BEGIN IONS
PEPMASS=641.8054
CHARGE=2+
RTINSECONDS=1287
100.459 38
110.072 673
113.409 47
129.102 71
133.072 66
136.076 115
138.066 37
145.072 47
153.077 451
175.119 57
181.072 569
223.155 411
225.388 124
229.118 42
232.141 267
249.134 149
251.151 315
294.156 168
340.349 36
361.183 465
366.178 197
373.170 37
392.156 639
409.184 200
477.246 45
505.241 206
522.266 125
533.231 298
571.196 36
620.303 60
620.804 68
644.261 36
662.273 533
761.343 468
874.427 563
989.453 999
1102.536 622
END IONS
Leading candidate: [Carbamyl]-HIDLVEGDEGR (0.90)
Elemental formula: C52H83N17O21; Calculated monoisotopic mass: 1281.5949 Da; Intensity explained: 70%; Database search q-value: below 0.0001; Protein: Hexokinase-1 (Hk1, P17710); Residues: 300-310; Organism: Mus musculus
Matched peaks: 175.119: y1+, 232.141: y2+, 361.183: y3+, 533.231: y5+, 662.273: y6+, 761.343: y7+, 874.427: y8+, 989.453: y9+, 1102.536: y10+, 181.072: b1+, 294.156: b2+, 409.184: b3+, 522.266: b4+, 644.261: y6-H2O+, 153.077: a1+, 229.118: int ID, 110.072: imm(H)

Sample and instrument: In terms of species, the sample is from Mus musculus. Sample details: strain: NIH3T3; material: cell lysate; extract: biotinylated 20(S)-hydroxycholesterol probe pulldown. Proteolytic enzyme: trypsin. Fragmentation used: HCD.